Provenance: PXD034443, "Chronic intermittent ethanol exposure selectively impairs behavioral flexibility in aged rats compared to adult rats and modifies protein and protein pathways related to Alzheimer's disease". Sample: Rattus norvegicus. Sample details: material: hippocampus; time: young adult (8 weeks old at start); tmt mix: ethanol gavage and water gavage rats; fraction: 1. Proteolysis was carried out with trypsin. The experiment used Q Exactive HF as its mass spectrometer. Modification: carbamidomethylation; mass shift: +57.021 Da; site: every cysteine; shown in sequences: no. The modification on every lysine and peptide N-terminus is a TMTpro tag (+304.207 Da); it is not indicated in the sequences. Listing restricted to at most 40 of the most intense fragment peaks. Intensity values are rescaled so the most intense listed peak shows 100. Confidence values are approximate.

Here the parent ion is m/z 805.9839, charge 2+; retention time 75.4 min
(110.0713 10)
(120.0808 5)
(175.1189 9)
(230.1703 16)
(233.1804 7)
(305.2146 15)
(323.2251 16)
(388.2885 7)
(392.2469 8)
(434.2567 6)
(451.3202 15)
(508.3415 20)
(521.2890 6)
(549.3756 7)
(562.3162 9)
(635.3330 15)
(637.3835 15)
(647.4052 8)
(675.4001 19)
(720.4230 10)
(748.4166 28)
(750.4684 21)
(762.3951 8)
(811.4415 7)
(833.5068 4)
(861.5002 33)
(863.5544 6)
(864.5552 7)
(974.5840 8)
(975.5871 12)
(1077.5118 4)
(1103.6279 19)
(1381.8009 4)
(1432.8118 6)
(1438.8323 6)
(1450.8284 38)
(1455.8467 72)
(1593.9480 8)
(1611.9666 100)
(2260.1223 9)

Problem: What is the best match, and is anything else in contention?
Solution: SENLLLEGK
Conf.: high, 99%
Other possibilities: none found

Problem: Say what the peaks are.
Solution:
| m/z | ion |
|---|---|
| 861.5002 | b5+ |
| 748.4166 | b4+ |
| 750.4684 | y4+ |
| 508.3415 | y2+ |
| 1103.6279 | b7+ |
| 451.3202 | y1+ |
| 635.3330 | b3+ |
| 637.3835 | y3+ |
| 305.2146 | cleaved tag |
| 720.4230 | a4+ |
| 974.5840 | b6+ |
| 392.2469 | b1+ |
| 521.2890 | b2+ |
| 863.5544 | y5+ |
| 833.5068 | a5+ |